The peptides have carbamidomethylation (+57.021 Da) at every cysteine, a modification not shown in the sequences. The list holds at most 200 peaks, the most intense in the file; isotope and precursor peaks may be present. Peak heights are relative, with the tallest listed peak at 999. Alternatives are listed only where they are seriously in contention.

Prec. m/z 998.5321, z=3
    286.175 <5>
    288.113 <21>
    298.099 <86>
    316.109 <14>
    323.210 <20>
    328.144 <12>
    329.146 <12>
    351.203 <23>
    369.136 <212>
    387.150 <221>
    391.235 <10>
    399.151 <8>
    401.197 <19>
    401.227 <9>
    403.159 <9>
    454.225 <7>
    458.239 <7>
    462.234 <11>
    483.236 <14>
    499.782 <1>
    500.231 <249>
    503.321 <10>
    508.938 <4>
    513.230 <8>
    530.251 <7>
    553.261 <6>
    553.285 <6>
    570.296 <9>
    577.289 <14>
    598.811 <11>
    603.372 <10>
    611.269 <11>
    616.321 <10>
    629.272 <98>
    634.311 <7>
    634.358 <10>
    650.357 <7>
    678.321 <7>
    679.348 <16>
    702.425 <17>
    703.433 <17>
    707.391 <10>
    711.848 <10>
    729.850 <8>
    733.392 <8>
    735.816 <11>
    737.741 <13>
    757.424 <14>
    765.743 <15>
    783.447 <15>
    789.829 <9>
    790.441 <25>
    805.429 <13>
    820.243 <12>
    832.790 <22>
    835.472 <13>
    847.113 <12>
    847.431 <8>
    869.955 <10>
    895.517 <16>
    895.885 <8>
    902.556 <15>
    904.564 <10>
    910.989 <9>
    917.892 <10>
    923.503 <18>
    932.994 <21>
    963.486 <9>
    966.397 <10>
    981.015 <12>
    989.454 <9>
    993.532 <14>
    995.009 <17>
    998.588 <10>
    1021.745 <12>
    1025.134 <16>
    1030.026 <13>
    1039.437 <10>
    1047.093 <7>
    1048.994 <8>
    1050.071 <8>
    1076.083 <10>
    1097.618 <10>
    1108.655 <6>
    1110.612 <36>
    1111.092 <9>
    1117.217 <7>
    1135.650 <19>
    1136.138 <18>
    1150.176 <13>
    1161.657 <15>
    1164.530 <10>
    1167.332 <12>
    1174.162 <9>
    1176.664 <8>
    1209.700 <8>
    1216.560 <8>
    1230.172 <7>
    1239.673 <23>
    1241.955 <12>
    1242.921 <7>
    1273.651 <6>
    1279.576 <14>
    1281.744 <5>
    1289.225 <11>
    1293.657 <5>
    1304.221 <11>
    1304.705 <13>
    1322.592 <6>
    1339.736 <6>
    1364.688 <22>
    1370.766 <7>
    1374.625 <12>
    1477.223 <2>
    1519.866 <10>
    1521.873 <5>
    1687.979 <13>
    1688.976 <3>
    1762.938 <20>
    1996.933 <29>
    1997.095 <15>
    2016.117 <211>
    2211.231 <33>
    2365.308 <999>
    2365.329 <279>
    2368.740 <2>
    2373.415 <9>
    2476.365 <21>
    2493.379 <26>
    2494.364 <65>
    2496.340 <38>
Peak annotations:
m/z 603.37: y5
m/z 702.43: y6
m/z 902.56: y8
m/z 1209.70: y11
m/z 703.43: y13 2+
m/z 1519.87: y15
m/z 1687.98: y17
m/z 2211.23: y22
m/z 2365.31: y24
m/z 2494.36: y25
m/z 1304.22: y26 2+
m/z 1339.74: y27 2+
m/z 316.11: b3
m/z 387.15: b4
m/z 500.23: b5
m/z 629.27: b6
m/z 835.47: y17-H2O 2+
m/z 1997.10: y20-H2O
m/z 1097.62: y22-NH3 2+
m/z 1174.16: y24-H2O 2+
m/z 2476.37: y25-H2O
m/z 298.10: b3-H2O
m/z 369.14: b4-H2O
m/z 611.27: b6-H2O
m/z 288.11: a3
m/z 351.20: int PGPV
m/z 553.26: int PETPAG
m/z 1688.98: y17 isotope
Peptide call: (ac)-GESALEPGPVPETPAGGPVHAVTVVTLLEK [strong, 90%]
Chemical formula: C134H217N33O44
Theoretical neutral mass: 2992.5757 Da
Explained intensity: 57%
Bonds covered: 12 of 29
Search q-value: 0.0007
Protein match: Caveolae-associated protein 3 (Cavin3, Q91VJ2)
Residues: 2-31
Species: Mus musculus
Stretches of unproven order: G1-S3, P7-G8, P9-T13, P14-A15, P18-V19, H20-V22, T23-V24, T26-K30

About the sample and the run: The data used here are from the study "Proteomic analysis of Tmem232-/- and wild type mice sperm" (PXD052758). The sample originates from Mus musculus. The study asks how loss of the transmembrane protein TMEM232 causes immotile, malformed sperm and male infertility in mice. Sperm from caudal epididymides of three Tmem232 knockout and three wild-type adult mice were compared by TMT-labelled quantitative proteomics. Sperm lysed in 8 M urea with protease inhibitors, sonicated, BCA-quantified, trypsin-digested, TMT-labelled; UPLC coupled to timsTOF Pro; MaxQuant search against UniProt mouse. Cleaved with trypsin. Which instrument? timsTOF Pro. Processing: isotope clusters collapsed and converted to charge 1; other peaks left as measured.